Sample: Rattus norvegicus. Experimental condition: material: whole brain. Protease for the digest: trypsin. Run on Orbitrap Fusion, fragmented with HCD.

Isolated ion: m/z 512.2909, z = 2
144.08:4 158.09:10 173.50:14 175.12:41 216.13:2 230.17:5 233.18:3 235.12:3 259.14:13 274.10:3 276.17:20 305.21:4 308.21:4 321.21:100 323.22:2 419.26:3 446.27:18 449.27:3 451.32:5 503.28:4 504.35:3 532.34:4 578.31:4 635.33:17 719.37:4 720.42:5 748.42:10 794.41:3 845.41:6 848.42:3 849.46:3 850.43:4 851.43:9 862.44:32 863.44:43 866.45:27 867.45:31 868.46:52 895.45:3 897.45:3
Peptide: (tmtpro)-GSEGITR
Confidence: very likely
Theoretical neutral mass: 1022.5681 Da; Mass error: -0.8 ppm; Organism: Rattus norvegicus; Measured neutral mass: 1022.567 Da; Stretches of unproven order: G1-S2
Annotation: 158.09: y_1-NH3, 175.12: y_1, 259.14: y_2-NH3, 274.10: internal SEG, 276.17: y_2, 305.21: cleaved tag, 446.27: y_4, 449.27: b_2, 503.28: p-H2O++, 578.31: b_3, 635.33: b_4, 720.42: a_5, 748.42: b_5, 849.46: b_6